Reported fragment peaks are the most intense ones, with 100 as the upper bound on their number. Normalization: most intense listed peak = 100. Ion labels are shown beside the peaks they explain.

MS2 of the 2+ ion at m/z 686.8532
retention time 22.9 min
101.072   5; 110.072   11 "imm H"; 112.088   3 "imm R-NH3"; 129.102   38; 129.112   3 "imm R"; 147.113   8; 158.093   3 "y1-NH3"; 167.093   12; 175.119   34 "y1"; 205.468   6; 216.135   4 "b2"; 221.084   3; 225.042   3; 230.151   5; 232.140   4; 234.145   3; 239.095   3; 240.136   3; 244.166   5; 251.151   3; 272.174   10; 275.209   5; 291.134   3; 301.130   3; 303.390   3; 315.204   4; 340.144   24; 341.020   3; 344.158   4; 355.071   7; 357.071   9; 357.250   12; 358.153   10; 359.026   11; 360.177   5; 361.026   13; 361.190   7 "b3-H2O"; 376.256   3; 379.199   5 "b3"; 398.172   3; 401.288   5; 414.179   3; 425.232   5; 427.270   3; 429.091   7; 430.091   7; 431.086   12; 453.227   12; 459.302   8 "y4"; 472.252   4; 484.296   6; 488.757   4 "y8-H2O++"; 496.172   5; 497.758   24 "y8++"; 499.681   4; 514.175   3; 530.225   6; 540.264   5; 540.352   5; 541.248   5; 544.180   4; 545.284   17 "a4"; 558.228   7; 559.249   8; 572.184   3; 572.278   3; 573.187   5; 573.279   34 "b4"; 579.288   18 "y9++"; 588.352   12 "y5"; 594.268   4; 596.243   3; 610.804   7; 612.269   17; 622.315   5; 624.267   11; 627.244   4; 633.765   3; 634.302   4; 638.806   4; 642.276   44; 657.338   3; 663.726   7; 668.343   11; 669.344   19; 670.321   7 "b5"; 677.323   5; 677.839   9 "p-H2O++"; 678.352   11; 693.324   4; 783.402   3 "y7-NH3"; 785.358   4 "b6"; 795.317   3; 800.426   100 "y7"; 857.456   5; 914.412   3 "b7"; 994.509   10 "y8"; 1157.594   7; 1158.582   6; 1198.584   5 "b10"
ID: SKYH(+57.02)PDEVGKR - 0.90
Modifications: carbamidomethylation on H4
Molecular formula: C59H93N19O19
Error: +1.7 ppm
Bond coverage: 7 of 10
Protein match: Serrate RNA effector molecule homolog (SRRT, Q9BXP5)
Protein's organism: Homo sapiens
Precursor neutral mass: 1371.692 Da

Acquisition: The sample originates from Homo sapiens. The sample: material: cells; extract: anti-Flag immunoprecipitation. The proteins were cleaved with trypsin. Note that the data were acquired on Q Exactive HF with HCD fragmentation.